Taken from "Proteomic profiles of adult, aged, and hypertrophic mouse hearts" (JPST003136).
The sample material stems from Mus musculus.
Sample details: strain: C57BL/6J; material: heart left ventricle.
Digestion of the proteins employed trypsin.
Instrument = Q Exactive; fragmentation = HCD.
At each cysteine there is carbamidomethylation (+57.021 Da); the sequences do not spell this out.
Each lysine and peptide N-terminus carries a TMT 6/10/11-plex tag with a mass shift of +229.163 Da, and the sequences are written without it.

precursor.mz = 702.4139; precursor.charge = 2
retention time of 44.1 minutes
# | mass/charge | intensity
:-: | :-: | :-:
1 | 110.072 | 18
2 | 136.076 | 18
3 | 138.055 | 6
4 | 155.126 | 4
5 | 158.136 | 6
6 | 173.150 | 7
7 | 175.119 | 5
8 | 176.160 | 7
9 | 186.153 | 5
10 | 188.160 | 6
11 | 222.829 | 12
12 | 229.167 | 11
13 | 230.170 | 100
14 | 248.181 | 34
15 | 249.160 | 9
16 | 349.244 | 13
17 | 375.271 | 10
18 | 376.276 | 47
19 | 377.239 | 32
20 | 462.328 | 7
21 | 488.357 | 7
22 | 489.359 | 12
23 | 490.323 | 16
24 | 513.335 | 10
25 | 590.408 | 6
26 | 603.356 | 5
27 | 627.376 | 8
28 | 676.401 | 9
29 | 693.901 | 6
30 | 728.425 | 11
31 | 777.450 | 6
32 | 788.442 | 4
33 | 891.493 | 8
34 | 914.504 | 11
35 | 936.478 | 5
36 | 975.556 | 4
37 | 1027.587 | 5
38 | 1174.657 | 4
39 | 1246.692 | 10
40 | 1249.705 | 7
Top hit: FIWTNHK (99%)
Modified residues: only the fixed ones | Molecular formula: C62[13C]8H104N14[15N]2O14 | Precursor error: +0.4 ppm | Matched intensity: 60% | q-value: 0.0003 | From protein: NADH dehydrogenase [ubiquinone] 1 alpha subcomplex subunit 12 (Ndufa12, Q7TMF3) | Location: 108-114 | Taxon: Mus musculus | Order not shown by the fragments: none
Assignments:
ion	m/z
tag ion	230.170
y1	376.276
b1	377.239
imm(H)	110.072
b2	490.323
a1	349.244
y5	914.504
y4	728.425
y2	513.335
b3	676.401
y3	627.376
b5	891.493
a2	462.328
parent-NH3(2+)	693.901
b4	777.450
y6	1027.587